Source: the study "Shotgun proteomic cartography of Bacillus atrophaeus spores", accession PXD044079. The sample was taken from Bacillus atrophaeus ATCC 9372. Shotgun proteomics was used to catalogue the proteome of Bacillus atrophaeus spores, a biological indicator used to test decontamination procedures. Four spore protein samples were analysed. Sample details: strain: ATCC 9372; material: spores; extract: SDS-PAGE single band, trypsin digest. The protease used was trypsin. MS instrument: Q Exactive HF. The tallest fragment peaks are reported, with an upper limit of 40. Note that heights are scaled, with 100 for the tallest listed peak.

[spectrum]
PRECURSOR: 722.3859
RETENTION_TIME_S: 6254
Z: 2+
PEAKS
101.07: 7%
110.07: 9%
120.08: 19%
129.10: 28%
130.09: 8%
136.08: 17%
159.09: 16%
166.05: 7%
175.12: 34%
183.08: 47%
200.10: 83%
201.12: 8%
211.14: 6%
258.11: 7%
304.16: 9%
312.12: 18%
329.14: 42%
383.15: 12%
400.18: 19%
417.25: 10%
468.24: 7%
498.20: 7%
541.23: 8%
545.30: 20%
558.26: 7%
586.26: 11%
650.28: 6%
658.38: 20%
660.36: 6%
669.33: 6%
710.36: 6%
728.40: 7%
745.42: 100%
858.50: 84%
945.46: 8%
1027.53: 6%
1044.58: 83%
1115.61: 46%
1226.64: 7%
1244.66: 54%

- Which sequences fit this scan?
  AQEAWLSIQLER
Certainty: 0.99
Competing matches: none close

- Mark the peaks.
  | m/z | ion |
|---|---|
| 175.12 | y(1) |
| 304.16 | y(2) |
| 417.25 | y(3) |
| 545.30 | y(4) |
| 658.38 | y(5) |
| 745.42 | y(6) |
| 858.50 | y(7) |
| 1044.58 | y(8) |
| 1115.61 | y(9) |
| 1244.66 | y(10) |
| 200.10 | b(2) |
| 329.14 | b(3) |
| 400.18 | b(4) |
| 586.26 | b(5) |
| 1027.53 | b(9) |
| 728.40 | y(6)-NH3 |
| 1226.64 | y(10)-H2O |
| 183.08 | b(2)-NH3 |
| 312.12 | b(3)-NH3 |
| 383.15 | b(4)-NH3 |
| 558.26 | a(5) |
| 201.12 | internal LS |
| 258.11 | internal QE |
| 101.07 | imm. Q |
| 159.09 | imm. W |

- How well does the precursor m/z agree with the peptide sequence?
  We calculate m/z 722.3832, so the error is +3.8 ppm.

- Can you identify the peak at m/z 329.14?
  That peak, m/z 329.14, is b(3): the first 3 residues (AQE), charge 1+.

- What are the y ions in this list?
  y1, y2, y3, y4, y5, y6, y7, y8, y9 and y10.

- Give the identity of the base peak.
  The ion observed at m/z 745.42 is y(6). It represents the last 6 residues (SIQLER), charge 1+.